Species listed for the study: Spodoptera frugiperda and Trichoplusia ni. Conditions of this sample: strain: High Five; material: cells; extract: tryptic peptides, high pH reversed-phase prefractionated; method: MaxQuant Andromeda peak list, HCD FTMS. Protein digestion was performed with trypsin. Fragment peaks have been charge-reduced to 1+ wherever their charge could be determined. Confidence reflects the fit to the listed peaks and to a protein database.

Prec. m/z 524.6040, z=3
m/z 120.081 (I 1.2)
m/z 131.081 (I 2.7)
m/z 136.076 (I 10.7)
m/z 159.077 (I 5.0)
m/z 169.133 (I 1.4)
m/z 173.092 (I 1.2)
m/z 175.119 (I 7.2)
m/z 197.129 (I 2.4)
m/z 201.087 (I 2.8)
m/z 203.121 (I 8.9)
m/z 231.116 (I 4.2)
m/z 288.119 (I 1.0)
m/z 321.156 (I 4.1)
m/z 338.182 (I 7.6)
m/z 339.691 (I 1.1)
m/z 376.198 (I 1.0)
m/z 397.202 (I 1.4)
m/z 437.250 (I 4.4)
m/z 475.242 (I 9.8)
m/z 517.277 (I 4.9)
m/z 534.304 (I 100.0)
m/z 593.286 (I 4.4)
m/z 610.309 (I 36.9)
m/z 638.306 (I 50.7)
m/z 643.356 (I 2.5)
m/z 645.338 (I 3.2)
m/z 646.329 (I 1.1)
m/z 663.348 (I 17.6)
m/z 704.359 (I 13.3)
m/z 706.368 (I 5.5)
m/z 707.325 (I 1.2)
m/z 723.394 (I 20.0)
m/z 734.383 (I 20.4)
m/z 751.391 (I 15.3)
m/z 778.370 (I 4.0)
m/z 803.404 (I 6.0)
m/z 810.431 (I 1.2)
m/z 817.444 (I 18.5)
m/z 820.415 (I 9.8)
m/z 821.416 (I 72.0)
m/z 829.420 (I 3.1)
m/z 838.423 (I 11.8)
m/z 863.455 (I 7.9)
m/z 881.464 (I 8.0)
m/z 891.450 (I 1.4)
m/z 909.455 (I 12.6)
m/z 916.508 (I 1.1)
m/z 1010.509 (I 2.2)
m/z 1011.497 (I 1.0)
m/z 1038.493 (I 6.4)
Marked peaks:
y1: 175.119
y2: 338.182
y3: 437.250
y4: 534.304
y5: 663.348
y6: 734.383
y7: 821.416
b4: 475.242
b5: 638.306
b6: 751.391
b6(2+): 376.198
b7: 838.423
b8: 909.455
b9: 1038.493
y2-NH3: 321.156
y4-NH3: 517.277
y5-H2O: 645.338
y7-H2O: 803.404
y12-NH3(2+): 704.359
b7-H2O: 820.415
b8-H2O: 891.450
a5: 610.309
a6: 723.394
a7: 810.431
a8: 881.464
a9: 1010.509
internal SA-CO: 131.081
internal SA: 159.077
internal PV-CO: 169.133
internal AE-CO: 173.092
internal PV: 197.129
internal AE: 201.087
internal SAE: 288.119
immonium F: 120.081
immonium Y: 136.076
Putative IDs:
* FRGNYLSAEPVYR 0.99
Modifications: none; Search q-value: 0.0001; Measured neutral mass: 1570.790 Da; Order not fixed by the main ion series: F1-N4